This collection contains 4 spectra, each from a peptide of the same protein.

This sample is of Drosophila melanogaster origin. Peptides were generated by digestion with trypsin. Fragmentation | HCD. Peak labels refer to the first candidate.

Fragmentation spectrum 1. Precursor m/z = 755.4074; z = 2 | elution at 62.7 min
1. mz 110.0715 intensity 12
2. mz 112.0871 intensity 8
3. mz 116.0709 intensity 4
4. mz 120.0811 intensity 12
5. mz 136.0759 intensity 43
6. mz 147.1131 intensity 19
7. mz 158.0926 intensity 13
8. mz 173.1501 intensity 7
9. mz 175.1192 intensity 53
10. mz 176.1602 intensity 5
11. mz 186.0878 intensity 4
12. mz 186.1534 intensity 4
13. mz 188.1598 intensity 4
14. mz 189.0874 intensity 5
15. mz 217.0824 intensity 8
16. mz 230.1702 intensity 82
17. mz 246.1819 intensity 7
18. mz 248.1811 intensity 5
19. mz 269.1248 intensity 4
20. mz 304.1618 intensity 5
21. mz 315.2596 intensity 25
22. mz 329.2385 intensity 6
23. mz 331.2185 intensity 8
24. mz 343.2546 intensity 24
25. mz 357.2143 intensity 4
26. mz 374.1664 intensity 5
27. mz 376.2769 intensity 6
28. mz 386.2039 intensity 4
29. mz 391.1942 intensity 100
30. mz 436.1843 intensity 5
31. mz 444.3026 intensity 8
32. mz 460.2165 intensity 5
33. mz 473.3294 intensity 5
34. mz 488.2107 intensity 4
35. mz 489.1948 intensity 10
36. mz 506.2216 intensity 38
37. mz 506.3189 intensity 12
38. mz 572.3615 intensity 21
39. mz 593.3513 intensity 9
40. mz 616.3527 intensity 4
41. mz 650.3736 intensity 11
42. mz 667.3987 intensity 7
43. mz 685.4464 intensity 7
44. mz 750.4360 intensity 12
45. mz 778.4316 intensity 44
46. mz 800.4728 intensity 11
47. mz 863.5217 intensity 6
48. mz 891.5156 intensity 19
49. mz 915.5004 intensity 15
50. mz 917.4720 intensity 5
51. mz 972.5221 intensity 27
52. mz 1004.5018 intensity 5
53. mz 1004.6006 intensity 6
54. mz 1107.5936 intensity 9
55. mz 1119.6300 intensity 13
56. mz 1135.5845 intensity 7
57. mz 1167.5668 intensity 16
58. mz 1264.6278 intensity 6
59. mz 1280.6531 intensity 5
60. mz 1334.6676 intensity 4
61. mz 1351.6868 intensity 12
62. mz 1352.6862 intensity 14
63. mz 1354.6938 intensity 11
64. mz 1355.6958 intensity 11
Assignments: 175.1192 (y1 +R), 304.1618 (y2 +E), 391.1942 (y3 +S), 506.2216 (y4 +N(deam)), 917.4720 (y8), 1004.5018 (y9 +S), 1167.5668 (y10 +Y), 343.2546 (b1 +(tmt)-I), 506.3189 (b2 +Y), 593.3513 (b3 +S), 650.3736 (b4 +G), 778.4316 (b5 +Q), 891.5156 (b6 +L), 1004.6006 (b7 +I), 1119.6300 (b8 +N(deam)), 158.0926 (y1-NH3), 374.1664 (y3-NH3), 488.2107 (y4-H2O), 489.1948 (y4-NH3), 315.2596 (a1), 750.4360 (a5), 863.5217 (a6), 186.0878 (GQ internal), 189.0874 (SE-CO internal), 217.0824 (SE internal), 386.2039 (SGQL internal), 436.1843 (YSGQ internal), 112.0871 (Imm-R-NH3), 136.0759 (Imm-Y), 230.1702 (whole tag)
Match: (tmt)-IYSGQLIN(deam)SER
Confidence: 0.99

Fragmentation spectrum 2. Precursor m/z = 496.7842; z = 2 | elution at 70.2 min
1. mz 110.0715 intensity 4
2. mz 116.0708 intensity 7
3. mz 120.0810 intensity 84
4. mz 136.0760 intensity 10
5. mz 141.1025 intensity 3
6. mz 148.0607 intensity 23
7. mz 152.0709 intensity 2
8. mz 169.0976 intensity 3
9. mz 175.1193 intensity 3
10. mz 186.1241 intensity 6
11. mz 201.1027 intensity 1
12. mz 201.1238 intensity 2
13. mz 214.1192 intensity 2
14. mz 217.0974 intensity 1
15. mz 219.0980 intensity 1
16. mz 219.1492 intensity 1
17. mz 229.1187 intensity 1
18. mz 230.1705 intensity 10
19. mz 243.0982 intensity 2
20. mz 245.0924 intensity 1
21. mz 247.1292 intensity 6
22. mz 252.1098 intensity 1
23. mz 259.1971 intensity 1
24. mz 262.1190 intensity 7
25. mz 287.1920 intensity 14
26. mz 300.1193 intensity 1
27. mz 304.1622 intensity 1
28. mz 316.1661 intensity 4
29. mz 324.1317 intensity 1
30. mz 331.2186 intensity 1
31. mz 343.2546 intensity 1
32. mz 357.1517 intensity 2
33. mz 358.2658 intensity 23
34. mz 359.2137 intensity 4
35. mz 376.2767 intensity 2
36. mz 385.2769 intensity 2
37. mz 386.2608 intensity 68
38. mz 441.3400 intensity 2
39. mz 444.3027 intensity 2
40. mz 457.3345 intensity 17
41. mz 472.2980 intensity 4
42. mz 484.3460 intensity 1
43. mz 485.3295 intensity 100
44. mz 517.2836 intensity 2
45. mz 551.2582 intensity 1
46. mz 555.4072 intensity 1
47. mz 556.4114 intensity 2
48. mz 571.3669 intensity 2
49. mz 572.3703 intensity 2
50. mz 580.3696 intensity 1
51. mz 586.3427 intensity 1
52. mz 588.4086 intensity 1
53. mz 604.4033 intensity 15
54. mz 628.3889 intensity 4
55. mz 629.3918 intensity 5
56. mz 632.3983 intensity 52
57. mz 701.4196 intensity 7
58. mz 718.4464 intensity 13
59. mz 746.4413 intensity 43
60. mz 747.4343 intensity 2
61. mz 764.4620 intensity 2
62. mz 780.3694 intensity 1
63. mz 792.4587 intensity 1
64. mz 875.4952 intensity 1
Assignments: 148.0607 (y1 +E), 247.1292 (y2 +V), 287.1920 (b1 +(tmt)-G), 386.2608 (b2 +V), 485.3295 (b3 +V), 632.3983 (b4 +F), 746.4413 (b5 +N), 229.1187 (y2-H2O), 259.1971 (a1), 358.2658 (a2), 457.3345 (a3), 604.4033 (a4), 718.4464 (a5), 186.1241 (NV-CO internal), 214.1192 (NV internal), 262.1190 (FN internal), 120.0810 (Imm-F), 230.1705 (whole tag)
Match: (tmt)-GVVFNVE
Confidence: 0.95

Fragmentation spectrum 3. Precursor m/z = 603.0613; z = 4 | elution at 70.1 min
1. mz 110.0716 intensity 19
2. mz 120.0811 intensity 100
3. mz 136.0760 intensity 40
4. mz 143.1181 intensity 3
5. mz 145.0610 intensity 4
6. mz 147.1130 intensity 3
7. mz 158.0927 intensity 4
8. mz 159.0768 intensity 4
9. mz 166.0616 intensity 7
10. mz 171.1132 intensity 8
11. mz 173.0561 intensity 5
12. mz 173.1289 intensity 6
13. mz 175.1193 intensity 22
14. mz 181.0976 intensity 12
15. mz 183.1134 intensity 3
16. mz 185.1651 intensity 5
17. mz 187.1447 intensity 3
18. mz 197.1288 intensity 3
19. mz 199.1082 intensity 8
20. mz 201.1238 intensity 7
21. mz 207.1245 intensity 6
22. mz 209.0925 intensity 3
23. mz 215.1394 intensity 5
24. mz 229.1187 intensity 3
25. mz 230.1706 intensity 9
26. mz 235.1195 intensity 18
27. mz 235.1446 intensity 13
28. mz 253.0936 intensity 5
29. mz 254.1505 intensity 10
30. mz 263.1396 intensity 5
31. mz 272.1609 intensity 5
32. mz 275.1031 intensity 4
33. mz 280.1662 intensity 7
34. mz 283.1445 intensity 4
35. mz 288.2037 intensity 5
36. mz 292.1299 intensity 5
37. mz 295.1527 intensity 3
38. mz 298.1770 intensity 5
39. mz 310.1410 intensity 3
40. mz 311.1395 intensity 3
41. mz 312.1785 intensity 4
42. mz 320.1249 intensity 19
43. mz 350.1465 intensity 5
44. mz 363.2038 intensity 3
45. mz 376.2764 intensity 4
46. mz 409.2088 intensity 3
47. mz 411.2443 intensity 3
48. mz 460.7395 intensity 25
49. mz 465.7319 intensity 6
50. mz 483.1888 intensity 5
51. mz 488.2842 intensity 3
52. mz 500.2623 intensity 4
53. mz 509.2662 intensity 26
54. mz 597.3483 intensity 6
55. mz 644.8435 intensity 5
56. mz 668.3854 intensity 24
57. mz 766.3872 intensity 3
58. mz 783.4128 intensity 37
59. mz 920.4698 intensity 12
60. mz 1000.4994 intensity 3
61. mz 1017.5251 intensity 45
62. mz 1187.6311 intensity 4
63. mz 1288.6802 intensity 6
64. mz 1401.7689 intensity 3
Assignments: 175.1193 (y1 +R), 312.1785 (y2 +H), 411.2443 (y3 +V), 597.3483 (y5 +SV), 668.3854 (y6 +A), 783.4128 (y7 +D), 920.4698 (y8 +H), 460.7395 (y8++), 1017.5251 (y9 +P), 509.2662 (y9++), 1187.6311 (y11 +GL), 1288.6802 (y12 +T), 644.8435 (y12++), 1401.7689 (y13 +I), 173.0561 (b2 +DG), 320.1249 (b3 +F), 483.1888 (b4 +Y), 158.0927 (y1-NH3), 295.1527 (y2-NH3), 766.3872 (y7-NH3), 1000.4994 (y9-NH3), 500.2623 (y9-H2O++), 145.0610 (a2), 292.1299 (a3), 143.1181 (GL-CO internal), 159.0768 (TG internal), 171.1132 (GL internal), 173.1289 (TV-CO internal), 181.0976 (PT-H2O internal), 183.1134 (TV-H2O internal), 187.1447 (IT-CO internal), 197.1288 (IT-H2O internal), 199.1082 (PT internal), 201.1238 (TV internal), 207.1245 (PH-CO internal), 215.1394 (IT internal), 229.1187 (VE internal), 235.1195 (PH internal), 235.1446 (YV-CO internal), 253.0936 (HD internal), 254.1505 (ITG-H2O internal), 263.1396 (YV internal), 272.1609 (ITG internal), 280.1662 (PTV-H2O internal), 283.1445 (FY-CO internal), 298.1770 (PTV internal), 311.1395 (FY internal), 350.1465 (PHD internal), 110.0716 (Imm-H), 120.0811 (Imm-F), 136.0760 (Imm-Y)
Match: DGFYVEPTVITGLPHDASVVHR
Confidence: 0.99

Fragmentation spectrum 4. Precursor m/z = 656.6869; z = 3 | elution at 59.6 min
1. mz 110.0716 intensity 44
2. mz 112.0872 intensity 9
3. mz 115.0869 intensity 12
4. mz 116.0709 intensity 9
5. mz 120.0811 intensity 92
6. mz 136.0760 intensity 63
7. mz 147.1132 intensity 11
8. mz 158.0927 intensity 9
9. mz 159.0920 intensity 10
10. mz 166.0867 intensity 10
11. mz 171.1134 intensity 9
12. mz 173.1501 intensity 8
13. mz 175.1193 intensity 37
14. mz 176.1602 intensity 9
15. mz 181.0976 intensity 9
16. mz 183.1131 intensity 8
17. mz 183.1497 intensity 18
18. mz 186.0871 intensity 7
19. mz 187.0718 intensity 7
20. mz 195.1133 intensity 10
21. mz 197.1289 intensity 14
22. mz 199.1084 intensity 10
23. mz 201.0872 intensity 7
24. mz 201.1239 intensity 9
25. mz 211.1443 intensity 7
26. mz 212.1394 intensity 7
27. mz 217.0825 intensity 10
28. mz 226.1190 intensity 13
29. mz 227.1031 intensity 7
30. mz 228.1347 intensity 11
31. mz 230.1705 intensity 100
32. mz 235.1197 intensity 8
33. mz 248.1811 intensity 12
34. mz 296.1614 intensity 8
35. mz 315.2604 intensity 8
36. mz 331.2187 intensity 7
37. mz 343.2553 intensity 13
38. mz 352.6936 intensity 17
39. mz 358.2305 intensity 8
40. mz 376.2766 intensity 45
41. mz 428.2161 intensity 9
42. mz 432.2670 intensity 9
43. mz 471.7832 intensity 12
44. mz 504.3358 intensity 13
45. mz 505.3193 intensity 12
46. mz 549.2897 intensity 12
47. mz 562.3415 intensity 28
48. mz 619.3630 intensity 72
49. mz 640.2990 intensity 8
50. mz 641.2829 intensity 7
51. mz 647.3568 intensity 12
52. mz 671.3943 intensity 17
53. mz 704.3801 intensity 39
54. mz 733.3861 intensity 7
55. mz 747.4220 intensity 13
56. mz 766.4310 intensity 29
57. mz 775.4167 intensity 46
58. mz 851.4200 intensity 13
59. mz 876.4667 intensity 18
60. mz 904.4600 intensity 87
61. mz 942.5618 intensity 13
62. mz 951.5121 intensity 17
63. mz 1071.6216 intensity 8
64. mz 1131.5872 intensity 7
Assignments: 376.2766 (y1 +K(tmt)), 505.3193 (y2 +E), 562.3415 (y3 +G), 619.3630 (y4 +G), 766.4310 (y5 +F), 951.5121 (y8 +GGA), 331.2187 (b1 +(tmt)-T), 432.2670 (b2 +T), 647.3568 (b4 +TN), 704.3801 (b5 +G), 775.4167 (b6 +A), 904.4600 (b7 +E), 1131.5872 (b10 +IGG), 747.4220 (a6), 876.4667 (a7), 171.1134 (IG internal), 186.0871 (GGA internal), 187.0718 (GE internal), 201.0872 (AE internal), 228.1347 (IGG internal), 120.0811 (Imm-F), 230.1705 (whole tag)
Match: (tmt)-TTTNGAEIGGAFGGEK(tmt)
Confidence: 0.99

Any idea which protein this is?
aldehyde dehydrogenase (NAD(+)) (Aldh7A1, Q8SXQ1).

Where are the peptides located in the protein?
IYSGQLINSER (161-171), DGFYVEPTVITGLPHDASVVHR (404-425), TTTNGAEIGGAFGGEK (484-499), GVVFNVE (534-540).

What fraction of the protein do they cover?
10% of the protein: 56 of 540 residues.